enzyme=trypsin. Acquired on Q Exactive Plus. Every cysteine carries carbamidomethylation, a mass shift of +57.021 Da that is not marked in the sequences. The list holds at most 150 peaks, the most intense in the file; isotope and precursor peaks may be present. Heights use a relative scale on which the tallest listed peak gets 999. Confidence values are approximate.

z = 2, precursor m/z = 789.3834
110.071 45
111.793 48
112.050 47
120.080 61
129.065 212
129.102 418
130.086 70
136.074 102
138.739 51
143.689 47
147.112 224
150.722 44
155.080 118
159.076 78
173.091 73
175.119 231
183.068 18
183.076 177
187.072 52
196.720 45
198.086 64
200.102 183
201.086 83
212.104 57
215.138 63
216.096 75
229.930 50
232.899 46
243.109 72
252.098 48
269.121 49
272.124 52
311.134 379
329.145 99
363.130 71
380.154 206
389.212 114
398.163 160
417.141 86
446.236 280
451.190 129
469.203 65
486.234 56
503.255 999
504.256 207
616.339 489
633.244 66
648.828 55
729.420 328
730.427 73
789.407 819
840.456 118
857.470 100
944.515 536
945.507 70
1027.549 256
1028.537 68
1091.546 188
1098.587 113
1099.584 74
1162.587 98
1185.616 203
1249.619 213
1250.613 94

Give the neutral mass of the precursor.
Take the m/z, subtract 1.00728, multiply what remains by 2, and you get 1576.752 Da.

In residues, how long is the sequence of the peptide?
Number of residues: 16.

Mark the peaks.
y1 at 147.112; y4 at 389.212; y5 at 446.236; y6 at 503.255; y7 at 616.339; y8 at 729.420; y9 at 857.470; y10 at 944.515; y11 at 1091.546; y12 at 1162.587; y13 at 1249.619; b2 at 201.086; b3 at 329.145; y1-H2O at 129.102; y1-NH3 at 130.086; y6-NH3 at 486.234; y9-NH3 at 840.456; y11-CH4SO at 1027.549; y12-CH4SO at 1098.587; y13-CH4SO at 1185.616; b2-H2O at 183.076; b3-H2O at 311.134; b4-H2O at 398.163; b5-H2O at 469.203; a2 at 173.091; int(SA) at 159.076; int(QS-H2O) at 198.086; int(AQ) at 200.102; int(QS) at 216.096; int(GGQ) at 243.109; int(M[+15.9949]SQ) at 363.130; y6 isotope at 504.256; y8 isotope at 730.427; y12-CH4SO isotope at 1099.584; y13 isotope at 1250.613

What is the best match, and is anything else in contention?
  EAQSAM[+15.9949]SQLLGGGGQK, probability 99%

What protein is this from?
Mitochondrial import inner membrane translocase subunit Tim21 (PHATRDRAFT_42559, B7FRQ3), residues 230 to 245.

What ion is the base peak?
The m/z 503.255 peak is y6, meaning the last 6 residues (GGGGQK), charge 1+.

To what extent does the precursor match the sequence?
The calculated m/z is 789.3830, so the error is +0.5 ppm.

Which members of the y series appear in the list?
y1, y4, y5, y6, y7, y8, y9, y10, y11, y12 and y13.